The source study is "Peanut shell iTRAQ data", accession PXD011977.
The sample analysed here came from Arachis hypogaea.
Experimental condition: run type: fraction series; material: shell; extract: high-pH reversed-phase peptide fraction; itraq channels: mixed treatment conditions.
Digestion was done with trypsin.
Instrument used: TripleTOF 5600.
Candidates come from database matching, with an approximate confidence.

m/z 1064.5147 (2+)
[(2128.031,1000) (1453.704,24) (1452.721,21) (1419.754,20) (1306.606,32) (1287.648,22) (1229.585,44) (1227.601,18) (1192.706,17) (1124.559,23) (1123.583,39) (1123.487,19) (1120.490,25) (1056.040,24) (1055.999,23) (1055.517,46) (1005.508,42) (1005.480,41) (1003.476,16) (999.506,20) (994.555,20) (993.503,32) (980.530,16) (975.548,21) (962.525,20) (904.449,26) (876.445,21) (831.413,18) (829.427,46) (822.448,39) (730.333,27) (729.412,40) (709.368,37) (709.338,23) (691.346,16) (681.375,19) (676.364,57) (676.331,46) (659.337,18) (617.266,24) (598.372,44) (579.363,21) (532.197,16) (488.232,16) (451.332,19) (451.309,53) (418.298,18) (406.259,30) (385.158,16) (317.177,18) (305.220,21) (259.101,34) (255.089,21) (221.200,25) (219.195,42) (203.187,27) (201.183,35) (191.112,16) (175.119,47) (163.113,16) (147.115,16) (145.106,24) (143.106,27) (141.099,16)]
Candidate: [iTRAQ8plex]-TSSEIWDTLDQMLER
Probability: 0.90
Error: -14.7 ppm
Share of listed intensity explained: 14%
Bonds covered: 7 of 14
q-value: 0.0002
Stretches of unproven order: S2-E4, W6-D7, L9-D10, Q11-E14
Labelled peaks: 175.12 = y1, 904.45 = y7, 1005.51 = y8, 1306.61 = y10, 406.26 = b1, 709.37 = b4, 822.45 = b5, 1452.72 = b10, 691.35 = b4-18, 681.38 = a4, 1055.52 = parent-18(2+), 1056.00 = parent-17(2+)